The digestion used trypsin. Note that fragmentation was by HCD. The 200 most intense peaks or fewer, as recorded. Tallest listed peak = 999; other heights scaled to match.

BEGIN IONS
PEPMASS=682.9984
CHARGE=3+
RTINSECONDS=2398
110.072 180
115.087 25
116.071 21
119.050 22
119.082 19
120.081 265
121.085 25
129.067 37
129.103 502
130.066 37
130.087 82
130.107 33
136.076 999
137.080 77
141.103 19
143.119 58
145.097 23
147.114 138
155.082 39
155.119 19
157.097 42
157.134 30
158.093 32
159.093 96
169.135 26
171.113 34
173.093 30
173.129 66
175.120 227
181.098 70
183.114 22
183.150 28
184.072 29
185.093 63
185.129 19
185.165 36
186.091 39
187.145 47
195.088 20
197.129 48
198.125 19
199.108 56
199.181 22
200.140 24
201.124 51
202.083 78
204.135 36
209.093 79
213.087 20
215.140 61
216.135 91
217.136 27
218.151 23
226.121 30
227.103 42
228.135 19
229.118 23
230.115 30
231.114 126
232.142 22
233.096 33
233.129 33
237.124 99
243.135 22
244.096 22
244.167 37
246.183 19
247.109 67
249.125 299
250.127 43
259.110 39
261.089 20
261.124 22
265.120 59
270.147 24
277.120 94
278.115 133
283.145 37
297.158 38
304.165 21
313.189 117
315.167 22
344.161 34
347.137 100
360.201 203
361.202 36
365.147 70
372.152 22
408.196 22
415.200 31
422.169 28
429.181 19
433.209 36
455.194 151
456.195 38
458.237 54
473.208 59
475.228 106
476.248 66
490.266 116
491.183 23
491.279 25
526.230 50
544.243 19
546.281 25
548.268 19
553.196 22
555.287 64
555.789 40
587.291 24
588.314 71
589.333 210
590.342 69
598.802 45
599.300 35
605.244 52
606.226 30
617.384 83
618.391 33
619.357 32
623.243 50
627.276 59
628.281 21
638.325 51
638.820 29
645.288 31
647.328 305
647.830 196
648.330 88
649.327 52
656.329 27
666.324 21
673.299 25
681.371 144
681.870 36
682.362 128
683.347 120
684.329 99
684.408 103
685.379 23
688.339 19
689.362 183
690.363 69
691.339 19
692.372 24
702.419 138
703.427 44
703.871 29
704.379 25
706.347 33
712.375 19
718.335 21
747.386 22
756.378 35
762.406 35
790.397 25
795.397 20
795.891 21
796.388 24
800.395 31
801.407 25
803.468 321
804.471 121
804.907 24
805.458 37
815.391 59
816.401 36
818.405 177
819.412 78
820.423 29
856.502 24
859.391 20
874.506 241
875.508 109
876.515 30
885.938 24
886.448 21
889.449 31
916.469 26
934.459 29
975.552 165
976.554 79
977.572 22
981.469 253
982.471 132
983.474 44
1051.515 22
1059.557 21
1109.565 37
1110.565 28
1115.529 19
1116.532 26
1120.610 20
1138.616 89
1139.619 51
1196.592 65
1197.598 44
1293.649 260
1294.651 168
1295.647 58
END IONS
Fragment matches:
y1 +R: 175.120
y2 +G: 232.142
y3 +Q: 360.201
y4 +D: 475.228
y5 +I: 588.314
y6 +T: 689.362
y7 +E: 818.405
y8 +Y: 981.469
y9 +K: 1109.565
y9^2+: 555.287
y10 +S: 1196.592
y10^2+: 598.802
y11 +P: 1293.649
y11^2+: 647.328
y12^2+ +I: 703.871
y13^2+ +S: 747.386
y15^2+ +YN: 885.938
b2 +EF: 277.120
y1-17: 158.093
y7-18: 800.395
y9-18^2+: 546.281
y11-18^2+: 638.325
y14-18^2+: 795.397
y14-17^2+: 795.891
b2-18: 259.110
b3-18: 422.169
b5-18: 623.243
a2: 249.125
int PS-28: 157.097
int SI-28: 173.129
int SI-18: 183.114
int NS-18: 184.072
int PS: 185.093
int TI-28: 187.145
int TI-18: 197.129
int SK-18: 198.125
int SI: 201.124
int NS: 202.083
int TI: 215.140
int SK: 216.135
int ID: 229.118
int DQ: 244.096
int YN: 278.115
int NSI-18: 297.158
int PSK: 313.189
int NSI: 315.167
int YNS-18: 347.137
int YNS: 365.147
int PSKYET: 706.347
immonium F: 120.081
immonium Y: 136.076
immonium F iso1: 121.085
immonium Y iso1: 137.080
int SK iso1: 217.136
a2 iso1: 250.127
y3 iso1: 361.202
y9^2+ iso1: 555.789
y10^2+ iso1: 599.300
y11-18^2+ iso1: 638.820
y11^2+ iso1: 647.830
y11^2+ iso2: 648.330
y6 iso1: 690.363
y12^2+ iso1: 704.379
y14-17^2+ iso1: 796.388
y7 iso1: 819.412
y8 iso1: 982.471
y8 iso2: 983.474
y9 iso1: 1110.565
y10 iso1: 1197.598
y11 iso1: 1294.651
y11 iso2: 1295.647
Proposed sequence: EFYNSIPSKYETIDQGR [99%]
PTMs: none
Elemental formula: C91H135N23O31
Monoisotopic mass: 2045.9694 Da
Mass error: +1.9 ppm
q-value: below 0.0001
Precursor neutral mass: 2045.973 Da